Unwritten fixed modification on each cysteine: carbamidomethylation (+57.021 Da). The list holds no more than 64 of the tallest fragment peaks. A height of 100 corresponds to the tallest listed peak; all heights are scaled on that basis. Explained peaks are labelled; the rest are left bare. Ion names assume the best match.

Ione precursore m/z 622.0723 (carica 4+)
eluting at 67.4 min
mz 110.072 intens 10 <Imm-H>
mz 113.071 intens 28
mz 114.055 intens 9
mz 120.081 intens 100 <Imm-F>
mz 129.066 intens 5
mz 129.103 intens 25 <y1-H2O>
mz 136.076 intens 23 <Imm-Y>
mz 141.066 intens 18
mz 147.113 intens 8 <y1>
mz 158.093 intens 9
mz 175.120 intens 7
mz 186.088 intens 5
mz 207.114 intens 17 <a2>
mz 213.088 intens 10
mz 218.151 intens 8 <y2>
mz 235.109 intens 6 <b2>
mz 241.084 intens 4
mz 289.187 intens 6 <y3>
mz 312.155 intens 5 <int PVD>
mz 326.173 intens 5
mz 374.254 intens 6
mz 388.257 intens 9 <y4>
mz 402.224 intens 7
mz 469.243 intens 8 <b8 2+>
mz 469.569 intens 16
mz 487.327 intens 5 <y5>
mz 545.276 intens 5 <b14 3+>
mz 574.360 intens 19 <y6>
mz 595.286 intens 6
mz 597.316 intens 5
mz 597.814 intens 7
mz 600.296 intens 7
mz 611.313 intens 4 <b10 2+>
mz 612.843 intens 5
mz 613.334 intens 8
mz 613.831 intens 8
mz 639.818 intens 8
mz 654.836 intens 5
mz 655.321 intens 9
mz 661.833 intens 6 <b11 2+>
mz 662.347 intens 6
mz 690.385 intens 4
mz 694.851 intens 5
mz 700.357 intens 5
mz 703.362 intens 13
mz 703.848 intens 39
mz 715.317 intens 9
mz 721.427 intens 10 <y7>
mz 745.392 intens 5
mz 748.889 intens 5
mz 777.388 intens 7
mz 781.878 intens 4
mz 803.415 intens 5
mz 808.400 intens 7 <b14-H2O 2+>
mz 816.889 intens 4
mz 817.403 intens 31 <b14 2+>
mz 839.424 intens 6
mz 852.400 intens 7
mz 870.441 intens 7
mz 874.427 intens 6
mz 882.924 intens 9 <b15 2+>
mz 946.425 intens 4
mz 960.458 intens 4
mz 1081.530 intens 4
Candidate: AYETSKTRFHTPVDMFSVVAAK
Assignment confidence: 99%
Modifications: none | Theoretical neutral mass: 2484.2471 Da | Intensity explained: 48% | Bond coverage: 12 of 21 | Order taken from the database: A1-Y2, E3-R8, F9-H10, P12-D14

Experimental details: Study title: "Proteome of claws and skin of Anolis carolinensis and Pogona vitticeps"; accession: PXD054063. The study covers Anolis carolinensis and Pogona vitticeps. Conditions of this sample: material: back skin. Digest: trypsin. Fragmentation: HCD; instrument: Orbitrap Exploris 480.